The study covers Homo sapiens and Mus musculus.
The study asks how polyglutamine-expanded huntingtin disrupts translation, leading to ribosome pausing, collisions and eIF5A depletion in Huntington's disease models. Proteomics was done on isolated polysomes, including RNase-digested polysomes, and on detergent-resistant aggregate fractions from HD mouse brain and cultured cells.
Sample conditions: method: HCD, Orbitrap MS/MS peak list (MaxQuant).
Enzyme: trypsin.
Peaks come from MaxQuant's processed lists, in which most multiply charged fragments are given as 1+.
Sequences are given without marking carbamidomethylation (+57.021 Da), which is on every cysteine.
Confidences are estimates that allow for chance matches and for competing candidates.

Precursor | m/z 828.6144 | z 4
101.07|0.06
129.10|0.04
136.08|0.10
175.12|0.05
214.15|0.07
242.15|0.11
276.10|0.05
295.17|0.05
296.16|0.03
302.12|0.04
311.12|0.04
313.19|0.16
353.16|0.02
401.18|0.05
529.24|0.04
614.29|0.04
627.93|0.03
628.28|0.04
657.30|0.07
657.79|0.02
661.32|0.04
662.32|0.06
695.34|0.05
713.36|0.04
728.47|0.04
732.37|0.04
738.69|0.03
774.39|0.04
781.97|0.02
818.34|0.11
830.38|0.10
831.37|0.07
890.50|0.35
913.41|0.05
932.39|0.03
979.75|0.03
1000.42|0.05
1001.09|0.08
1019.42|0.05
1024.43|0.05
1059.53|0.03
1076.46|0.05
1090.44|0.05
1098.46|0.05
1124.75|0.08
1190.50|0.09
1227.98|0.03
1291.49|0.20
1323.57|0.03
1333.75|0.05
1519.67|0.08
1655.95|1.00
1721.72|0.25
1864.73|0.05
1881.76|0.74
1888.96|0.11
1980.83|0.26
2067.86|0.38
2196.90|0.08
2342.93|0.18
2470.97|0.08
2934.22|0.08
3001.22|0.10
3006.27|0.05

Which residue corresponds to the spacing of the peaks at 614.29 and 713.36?
gap=99.07; residue=valine (V); residue mass=99.07

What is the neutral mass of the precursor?
The expression (m/z − 1.00728) × 4 evaluates to 3310.428 Da.

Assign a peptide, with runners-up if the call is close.
QLAPGM[Oxidation]VQQM[Oxidation]QSVCSDCNGEGEVINEKDR
ID confidence: 0.98

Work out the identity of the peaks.
m/z 175.12: y_1
m/z 661.32: y_5
m/z 1059.53: y_9
m/z 1519.67: y_13
m/z 1721.72: y_15
m/z 1881.76: y_16
m/z 627.93: y_16 3+
m/z 1980.83: y_17
m/z 2067.86: y_18
m/z 1098.46: y_19 2+
m/z 2342.93: y_20
m/z 1000.42: y_26 3+
m/z 242.15: b_2
m/z 313.19: b_3
m/z 614.29: b_6
m/z 713.36: b_7
m/z 1864.73: y_16-NH3
m/z 3006.27: y_27-CH4SO
m/z 295.17: b_3-H2O
m/z 296.16: b_3-NH3
m/z 101.07: a_1
m/z 214.15: a_2
m/z 276.10: internal QM[Oxidation]
m/z 302.12: internal PGM[Oxidation]
m/z 401.18: internal PGM[Oxidation]V
m/z 529.24: internal PGM[Oxidation]VQ
m/z 657.30: internal PGM[Oxidation]VQQ

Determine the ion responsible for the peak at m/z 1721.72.
The ion y_15 accounts for m/z 1721.72: the last 15 residues (SDCNGEGEVINEKDR), charge 1+.

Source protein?
DnaJ homolog subfamily A member 2 (DNAJA2, O60884, Homo sapiens), residues 173 to 201; number of other genes with the same peptide: 1.

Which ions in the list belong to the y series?
y1, y5, y9, y13, y15, y16, y17, y18, y19, y20 and y26.